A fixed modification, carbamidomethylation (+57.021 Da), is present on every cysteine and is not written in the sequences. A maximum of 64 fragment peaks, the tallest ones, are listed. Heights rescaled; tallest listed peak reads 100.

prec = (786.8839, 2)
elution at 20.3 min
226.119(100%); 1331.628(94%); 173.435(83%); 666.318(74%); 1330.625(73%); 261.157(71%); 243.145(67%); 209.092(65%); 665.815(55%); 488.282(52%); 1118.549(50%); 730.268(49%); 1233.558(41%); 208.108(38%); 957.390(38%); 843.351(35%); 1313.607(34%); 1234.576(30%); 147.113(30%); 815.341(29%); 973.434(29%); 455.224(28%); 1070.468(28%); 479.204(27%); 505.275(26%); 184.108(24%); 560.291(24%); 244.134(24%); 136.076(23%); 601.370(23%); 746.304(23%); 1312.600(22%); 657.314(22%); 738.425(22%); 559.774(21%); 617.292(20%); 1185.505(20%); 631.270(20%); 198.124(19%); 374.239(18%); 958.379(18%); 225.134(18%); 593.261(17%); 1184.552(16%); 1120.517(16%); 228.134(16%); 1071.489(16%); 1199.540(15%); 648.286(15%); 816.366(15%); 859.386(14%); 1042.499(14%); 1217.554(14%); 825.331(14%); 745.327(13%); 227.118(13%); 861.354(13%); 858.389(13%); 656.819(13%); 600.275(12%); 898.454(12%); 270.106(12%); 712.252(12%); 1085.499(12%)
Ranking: {"KNPN[Deamidated]GYCHINLNK": "99%"}
Molecular formula: C67H105N21O21S | Backbone bonds with an ion: 10 of 12 | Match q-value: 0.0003 | Protein match: Multifunctional fusion protein (msrB, D5RDT2) | Protein positions: 327-339 | Order taken from the database: K1-N2, G5-Y6
Peak assignments:
m/z 147.113: y1
m/z 261.157: y2
m/z 374.239: y3
m/z 488.282: y4
m/z 601.370: y5
m/z 738.425: y6
m/z 898.454: y7
m/z 1118.549: y9
m/z 559.774: y9²⁺
m/z 1233.558: y10
m/z 617.292: y10²⁺
m/z 1330.625: y11
m/z 665.815: y11²⁺
m/z 243.145: b2
m/z 455.224: b4
m/z 1085.499: b9
m/z 1199.540: b10
m/z 600.275: b10²⁺
m/z 1312.600: b11
m/z 656.819: b11²⁺
m/z 1313.607: y11-NH3
m/z 657.314: y11-NH3²⁺
m/z 225.134: b2-H2O
m/z 226.119: b2-NH3
m/z 648.286: b11-NH3²⁺
m/z 228.134: internal IN
m/z 136.076: Y immonium
m/z 666.318: y11²⁺ 13C
m/z 1331.628: y11 13C

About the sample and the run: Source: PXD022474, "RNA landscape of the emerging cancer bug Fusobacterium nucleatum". Biological source: Fusobacterium nucleatum subsp. nucleatum ATCC 23726. The sample: strain: ATCC 23726. Peptides were produced with trypsin as the protease. Instrument = Orbitrap Fusion; fragmentation = HCD.